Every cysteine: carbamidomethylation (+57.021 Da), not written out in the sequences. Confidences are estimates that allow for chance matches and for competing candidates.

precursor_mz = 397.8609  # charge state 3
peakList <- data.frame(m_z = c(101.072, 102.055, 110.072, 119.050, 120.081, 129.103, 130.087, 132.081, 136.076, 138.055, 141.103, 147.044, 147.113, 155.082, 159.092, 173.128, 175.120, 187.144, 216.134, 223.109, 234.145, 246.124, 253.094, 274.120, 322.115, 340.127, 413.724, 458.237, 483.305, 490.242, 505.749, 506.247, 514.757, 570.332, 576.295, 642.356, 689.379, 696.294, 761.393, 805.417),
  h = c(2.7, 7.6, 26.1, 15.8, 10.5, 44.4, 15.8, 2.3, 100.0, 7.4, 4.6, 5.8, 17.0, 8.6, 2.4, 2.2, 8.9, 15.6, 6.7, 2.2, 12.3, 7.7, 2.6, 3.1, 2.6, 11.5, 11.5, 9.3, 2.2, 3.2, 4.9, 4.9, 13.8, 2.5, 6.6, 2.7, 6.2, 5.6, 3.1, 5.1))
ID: YSDHLENVSK
Certainty: 99%
Molecular formula: C51H78N14O19; Calculated mass: 1190.5568 Da; Mass error: +3.4 ppm; Share of listed intensity explained: 69%; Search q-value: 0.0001; Neutral mass: 1190.561 Da
What each peak is: immonium E 102.055; immonium H 110.072; y1-H2O 129.103; y1-NH3 130.087; immonium Y 136.076; y1 147.113; y2-H2O 216.134; a2 223.109; y2 234.145; internal-DH 253.094; internal-SDH-H2O 322.115; internal-SDH 340.127; y7²⁺ 413.724; y9-H2O²⁺ 505.749; y9-NH3²⁺ 506.247; y9²⁺ 514.757; y5 576.295; y6 689.379

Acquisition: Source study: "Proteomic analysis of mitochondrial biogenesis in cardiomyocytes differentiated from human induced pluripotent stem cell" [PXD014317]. Organisms in this study: Homo sapiens and Mus musculus. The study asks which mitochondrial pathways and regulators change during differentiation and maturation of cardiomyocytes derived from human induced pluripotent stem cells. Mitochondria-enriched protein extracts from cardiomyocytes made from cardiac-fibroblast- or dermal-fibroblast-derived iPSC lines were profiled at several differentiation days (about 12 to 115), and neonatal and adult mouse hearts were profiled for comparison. Conditions of this sample: material: iPSC-derived cardiomyocytes; time: day 39 of differentiation; extract: mitochondria-enriched protein extract. Peptides were produced with trypsin as the protease. Data acquired on Q Exactive.